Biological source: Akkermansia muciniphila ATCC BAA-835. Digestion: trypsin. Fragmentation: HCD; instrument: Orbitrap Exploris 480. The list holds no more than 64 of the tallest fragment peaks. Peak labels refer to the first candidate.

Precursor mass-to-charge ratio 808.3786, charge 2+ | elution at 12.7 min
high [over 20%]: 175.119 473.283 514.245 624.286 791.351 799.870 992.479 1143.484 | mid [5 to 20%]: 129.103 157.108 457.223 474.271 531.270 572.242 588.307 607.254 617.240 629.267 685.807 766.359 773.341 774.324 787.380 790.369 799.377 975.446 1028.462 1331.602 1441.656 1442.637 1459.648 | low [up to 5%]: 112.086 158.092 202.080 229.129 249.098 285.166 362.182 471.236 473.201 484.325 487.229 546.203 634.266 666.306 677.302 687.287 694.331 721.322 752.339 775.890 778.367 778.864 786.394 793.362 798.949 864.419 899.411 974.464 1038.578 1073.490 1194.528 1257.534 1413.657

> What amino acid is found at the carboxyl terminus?
R, arginine.

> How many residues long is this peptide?
Length: 13 residues.

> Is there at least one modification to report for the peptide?
No, none to report.

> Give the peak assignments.
| m/z | ion |
|---|---|
| 175.119 | y(1) |
| 473.283 | y(4) |
| 588.307 | y(5) |
| 864.419 | y(7) |
| 992.479 | y(8) |
| 1194.528 | y(10) |
| 1331.602 | y(11) |
| 666.306 | y(11)^2 |
| 1459.648 | y(12) |
| 285.166 | b(2) |
| 624.286 | b(5) |
| 752.339 | b(6) |
| 899.411 | b(7) |
| 1028.462 | b(8) |
| 1143.484 | b(9) |
| 572.242 | b(9)^2 |
| 1257.534 | b(10) |
| 629.267 | b(10)^2 |
| 685.807 | b(11)^2 |
| 1441.656 | b(12) |
| 721.322 | b(12)^2 |
| 157.108 | y(1)-H2O |
| 158.092 | y(1)-NH3 |
| 229.129 | y(2)-NH3 |
| 974.464 | y(8)-H2O |
| 975.446 | y(8)-NH3 |
| 1442.637 | y(12)-NH3 |
| 607.254 | b(5)-NH3 |
| 677.302 | b(11)-NH3^2 |
| 1413.657 | a(12) |
| 799.377 | precursor-H2O^2 |
| 799.870 | precursor-NH3^2 |
| 112.086 | Imm-R-NH3 |

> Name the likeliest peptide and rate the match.
#1 RQHSDQFEDNLAR | 90%

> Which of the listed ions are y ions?
y1, y4, y5, y7, y8, y10, y11 and y12.

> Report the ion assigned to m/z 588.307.
Peak m/z 588.307 -> y(5): the last 5 residues (DNLAR), charge 1+.

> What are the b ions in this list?
b2, b5, b6, b7, b8, b9, b10, b11 and b12.